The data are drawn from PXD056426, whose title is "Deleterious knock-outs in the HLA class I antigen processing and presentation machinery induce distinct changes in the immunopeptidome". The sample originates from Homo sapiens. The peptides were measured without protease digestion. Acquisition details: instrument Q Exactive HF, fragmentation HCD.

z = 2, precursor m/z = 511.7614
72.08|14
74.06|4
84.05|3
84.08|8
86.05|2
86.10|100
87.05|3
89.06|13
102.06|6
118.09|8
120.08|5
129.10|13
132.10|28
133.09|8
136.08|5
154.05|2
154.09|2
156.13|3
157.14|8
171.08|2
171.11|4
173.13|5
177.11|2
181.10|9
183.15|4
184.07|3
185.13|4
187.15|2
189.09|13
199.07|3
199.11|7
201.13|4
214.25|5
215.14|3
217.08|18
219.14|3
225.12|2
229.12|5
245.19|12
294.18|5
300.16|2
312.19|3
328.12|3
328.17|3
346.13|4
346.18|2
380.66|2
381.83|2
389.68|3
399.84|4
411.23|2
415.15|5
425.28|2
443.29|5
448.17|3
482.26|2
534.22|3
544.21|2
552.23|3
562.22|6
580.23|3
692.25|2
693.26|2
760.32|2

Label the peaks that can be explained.
132.10 [y(1)], 245.19 [y(2)], 443.29 [y(4)], 217.08 [b(2)], 346.13 [b(3)], 580.23 [b(5)], 425.28 [y(4)-18], 199.07 [b(2)-18], 328.12 [b(3)-18], 415.15 [b(4)-18], 562.22 [b(5)-18], 760.32 [b(7)-18], 189.09 [a(2)], 552.23 [a(5)], 171.11 [internal PT-28], 181.10 [internal PT-18], 187.15 [internal TL-28], 199.11 [internal PT], 215.14 [internal TL], 294.18 [internal PTL-18], 312.19 [internal PTL], 328.17 [internal FPT-18], 346.18 [internal FPT], 74.06 [imm. T], 84.05 [imm. E-18], 86.10 [imm. L/I], 102.06 [imm. E], 120.08 [imm. F]

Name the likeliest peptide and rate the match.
{"SEESFPTLL": "99%"}

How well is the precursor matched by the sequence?
The theoretical m/z is 511.7557, which gives an error of +11.2 ppm.